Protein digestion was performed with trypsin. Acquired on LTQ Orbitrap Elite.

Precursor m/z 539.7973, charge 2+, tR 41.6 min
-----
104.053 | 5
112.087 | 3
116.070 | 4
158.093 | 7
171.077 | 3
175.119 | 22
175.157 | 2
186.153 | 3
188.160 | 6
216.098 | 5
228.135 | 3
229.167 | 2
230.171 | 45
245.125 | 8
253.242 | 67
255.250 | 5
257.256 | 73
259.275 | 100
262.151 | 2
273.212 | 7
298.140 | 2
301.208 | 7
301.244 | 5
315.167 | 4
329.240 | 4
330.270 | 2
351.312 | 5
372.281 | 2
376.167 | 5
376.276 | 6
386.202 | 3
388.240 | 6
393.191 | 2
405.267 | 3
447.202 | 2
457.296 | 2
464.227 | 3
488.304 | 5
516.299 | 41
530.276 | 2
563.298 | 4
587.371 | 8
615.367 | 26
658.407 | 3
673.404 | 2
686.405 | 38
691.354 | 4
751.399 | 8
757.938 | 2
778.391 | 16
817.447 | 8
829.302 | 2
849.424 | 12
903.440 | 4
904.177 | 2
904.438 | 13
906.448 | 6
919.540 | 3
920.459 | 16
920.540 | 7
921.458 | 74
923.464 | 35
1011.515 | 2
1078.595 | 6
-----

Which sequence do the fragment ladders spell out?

The uncharged mass of the precursor at m/z 539.7973 (2+) is 1077.580 Da.

y ladder as read from the C-terminus, with water plus a proton (19.018) as the base:
y1 175.119: +156.101 = R
y2 262.151: +87.032 = S
y3 393.191: +131.040 = M
y4 464.227: +71.036 = A
y5 563.298: +99.071 = V
y6 691.354: +128.056 = Q
y7 778.391: +87.037 = S
Between the last y ion and the whole peptide (MH+): 300.20 = A with the terminal +229.16

The b series goes from the N-terminus, and its starting value is a proton (1.007):
b1 301.208: +300.201 = A with the terminal +229.16
b2 388.240: +87.032 = S
b3 516.299: +128.059 = Q
b4 615.367: +99.068 = V
b5 686.405: +71.038 = A
b6 817.447: +131.042 = M
Final b -> MH+ less water: 243.13 = a mass that would fit R + S

Answer: the peptide is [+229.1629]-ASQVAMSR, with calculated mass 1077.580 Da.

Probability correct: 0.99
Peaks accounted for:
y_1 175.119
y_2 262.151
y_3 393.191
y_4 464.227
y_5 563.298
y_6 691.354
y_7 778.391
b_1 301.208
b_2 388.240
b_3 516.299
b_4 615.367
b_5 686.405
b_6 817.447
y_1-NH3 158.093
y_2-NH3 245.125
y_3-NH3 376.167
y_4-NH3 447.202
a_1 273.212
a_3 488.304
a_4 587.371
a_5 658.407
parent 1078.595
SQV internal 315.167
SQVA internal 386.202
immonium M 104.053
immonium R-NH3 112.087
intact tag 230.171